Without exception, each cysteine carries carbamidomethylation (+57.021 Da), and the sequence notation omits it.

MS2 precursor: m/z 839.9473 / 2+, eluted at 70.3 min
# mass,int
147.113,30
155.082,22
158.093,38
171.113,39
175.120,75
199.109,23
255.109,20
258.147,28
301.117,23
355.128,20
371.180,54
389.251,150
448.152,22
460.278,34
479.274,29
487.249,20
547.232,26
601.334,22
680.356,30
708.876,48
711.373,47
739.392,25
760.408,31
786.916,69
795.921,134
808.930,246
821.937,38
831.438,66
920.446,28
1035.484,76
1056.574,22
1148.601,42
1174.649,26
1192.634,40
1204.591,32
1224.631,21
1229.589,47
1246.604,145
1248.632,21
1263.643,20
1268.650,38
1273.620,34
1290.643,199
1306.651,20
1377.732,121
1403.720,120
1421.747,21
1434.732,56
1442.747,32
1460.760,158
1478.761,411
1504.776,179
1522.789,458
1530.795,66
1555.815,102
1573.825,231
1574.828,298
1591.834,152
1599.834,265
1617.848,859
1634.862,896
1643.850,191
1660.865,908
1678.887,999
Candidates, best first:
1. TPPAYSLGIRPDLTR with a sodium ion in place of a proton (+21.982 Da) (unlocalised) (0.40)
2. something else (0.60)
Measured neutral mass: 1677.880 Da
Fragment annotation: {"y1": 175.120, "y3": 389.251, "b2": 199.109, "b10": 1056.574, "b12": 1290.643, "b13": 1403.720, "b14": 1504.776, "y1-NH3": 158.093, "b12-NH3": 1273.620, "a2": 171.113, "prec-NH3++": 831.438, "prec": 1678.887}

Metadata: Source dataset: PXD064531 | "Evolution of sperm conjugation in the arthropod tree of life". Recorded for this sample: organism: Cuerna striata; material: spermatostyles (pooled from several males); extract: SDS-PAGE gel slice, in-gel tryptic digest; fraction: gel slice 3. The proteins had been digested by trypsin. Tandem mass spectra were obtained on Orbitrap Fusion Lumos.